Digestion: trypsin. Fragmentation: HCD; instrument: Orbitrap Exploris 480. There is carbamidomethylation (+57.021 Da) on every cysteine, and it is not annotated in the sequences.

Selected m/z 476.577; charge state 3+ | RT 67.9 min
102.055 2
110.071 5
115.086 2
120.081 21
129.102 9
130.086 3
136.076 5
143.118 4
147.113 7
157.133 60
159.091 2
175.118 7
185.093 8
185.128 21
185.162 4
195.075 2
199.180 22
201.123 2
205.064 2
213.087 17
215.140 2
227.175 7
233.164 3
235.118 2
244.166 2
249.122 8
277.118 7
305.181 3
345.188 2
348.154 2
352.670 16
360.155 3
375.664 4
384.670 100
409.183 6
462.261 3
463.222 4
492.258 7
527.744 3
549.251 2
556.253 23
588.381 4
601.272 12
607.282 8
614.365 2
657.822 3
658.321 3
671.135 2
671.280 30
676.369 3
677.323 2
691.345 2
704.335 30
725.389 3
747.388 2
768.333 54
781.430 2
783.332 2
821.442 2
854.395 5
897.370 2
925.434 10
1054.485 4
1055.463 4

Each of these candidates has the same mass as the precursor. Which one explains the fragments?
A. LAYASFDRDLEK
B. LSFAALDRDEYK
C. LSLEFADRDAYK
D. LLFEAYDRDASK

Candidate D, LLFEAYDRDASK.

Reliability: high, 99%
Matched peaks: 147.113 y1; 305.181 y3; 691.345 y6; 854.395 y7; 925.434 y8; 463.222 y8^2; 1054.485 y9; 527.744 y9^2; 601.272 y10^2; 657.822 y11^2; 227.175 b2; 129.102 y1-18; 130.086 y1-17; 199.180 a2; 102.055 imm E; 120.081 imm F; 136.076 imm Y; 658.321 y11^2+i
Probably mixed in: ALPDFSM(+15.99)R/2 at m/z 476.73, with 175.118 y1; 185.128 b2; 409.183 y3; 556.253 y4; 671.280 y5; 768.333 y6